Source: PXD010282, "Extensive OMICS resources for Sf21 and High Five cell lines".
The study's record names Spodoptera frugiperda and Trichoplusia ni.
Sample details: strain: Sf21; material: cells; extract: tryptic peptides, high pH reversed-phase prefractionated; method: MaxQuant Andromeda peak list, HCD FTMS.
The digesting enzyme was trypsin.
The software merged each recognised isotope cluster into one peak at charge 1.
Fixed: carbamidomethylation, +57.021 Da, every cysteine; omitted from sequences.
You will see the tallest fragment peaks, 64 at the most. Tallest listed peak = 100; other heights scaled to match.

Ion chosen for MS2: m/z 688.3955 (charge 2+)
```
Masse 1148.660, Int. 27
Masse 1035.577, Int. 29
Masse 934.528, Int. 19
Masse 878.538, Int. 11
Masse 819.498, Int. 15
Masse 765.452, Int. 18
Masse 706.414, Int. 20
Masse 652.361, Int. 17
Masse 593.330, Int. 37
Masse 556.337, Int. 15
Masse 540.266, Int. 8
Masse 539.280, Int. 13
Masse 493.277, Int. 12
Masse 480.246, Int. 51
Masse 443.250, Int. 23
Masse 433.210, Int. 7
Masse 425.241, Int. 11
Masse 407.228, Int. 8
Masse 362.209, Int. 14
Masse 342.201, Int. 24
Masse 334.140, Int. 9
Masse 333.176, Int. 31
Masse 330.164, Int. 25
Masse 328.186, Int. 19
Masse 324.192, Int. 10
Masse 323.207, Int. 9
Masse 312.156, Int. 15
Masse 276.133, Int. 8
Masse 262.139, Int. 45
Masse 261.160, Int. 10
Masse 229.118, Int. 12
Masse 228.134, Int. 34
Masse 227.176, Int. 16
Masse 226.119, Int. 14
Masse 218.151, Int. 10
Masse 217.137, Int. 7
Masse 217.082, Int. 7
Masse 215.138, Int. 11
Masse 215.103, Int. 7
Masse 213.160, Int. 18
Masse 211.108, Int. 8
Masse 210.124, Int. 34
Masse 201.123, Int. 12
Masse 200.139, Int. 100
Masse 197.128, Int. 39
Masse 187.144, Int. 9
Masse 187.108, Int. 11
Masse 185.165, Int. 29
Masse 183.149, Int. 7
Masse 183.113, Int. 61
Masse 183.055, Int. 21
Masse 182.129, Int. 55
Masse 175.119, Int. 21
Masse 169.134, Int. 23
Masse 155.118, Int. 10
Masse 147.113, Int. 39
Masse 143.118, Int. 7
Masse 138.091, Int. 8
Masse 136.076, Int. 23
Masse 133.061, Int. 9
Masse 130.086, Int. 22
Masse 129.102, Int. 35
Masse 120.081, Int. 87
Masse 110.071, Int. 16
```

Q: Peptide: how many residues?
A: A total of 12 residues.

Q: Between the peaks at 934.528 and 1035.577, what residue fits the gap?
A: Observed 101.049, residue mass 101.048, matched to threonine (T).

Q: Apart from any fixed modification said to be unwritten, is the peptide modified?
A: No reportable modification.

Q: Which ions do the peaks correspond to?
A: {"imm F": 120.081, "y1-H2O": 129.102, "y1-NH3": 130.086, "y1": 147.113, "int VL-CO": 185.165, "int LT-CO": 187.144, "int LT-H2O": 197.128, "a2": 200.139, "int DL-CO": 201.123, "b2-H2O": 210.124, "b2-NH3": 211.108, "int VL": 213.160, "int LT": 215.138, "int TD": 217.082, "int LL": 227.176, "b2": 228.134, "int DL": 229.118, "int LF": 261.160, "y2": 262.139, "int LTD-H2O": 312.156, "b3-H2O": 323.207, "b3-NH3": 324.192, "int LTD": 330.164, "y3": 333.176, "int FAD": 334.140, "int DLL": 342.201, "b4-NH3": 425.241, "int LTDL": 443.250, "y4": 480.246, "b5-H2O": 539.280, "b5-NH3": 540.266, "y5": 593.330, "b6-H2O": 652.361, "y6": 706.414, "b7-H2O": 765.452, "y7": 819.498, "b8-H2O": 878.538, "y8": 934.528, "y9": 1035.577, "y10": 1148.660}

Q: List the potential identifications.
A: QVLTDLLLFADK - firm, 99%

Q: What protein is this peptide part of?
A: SFRICE_003782 (SFRICE_003782, A0A2H1X0T8, Spodoptera frugiperda), residues 465 to 476; it is shared, with other genes numbering 2.

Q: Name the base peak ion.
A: The ion a2 gives the peak at m/z 200.139; it corresponds to the first 2 residues (QV), charge 1+, minus CO.

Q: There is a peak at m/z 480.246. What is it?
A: The peak at m/z 480.246 is assigned to y4, which represents the last 4 residues (FADK), charge 1+.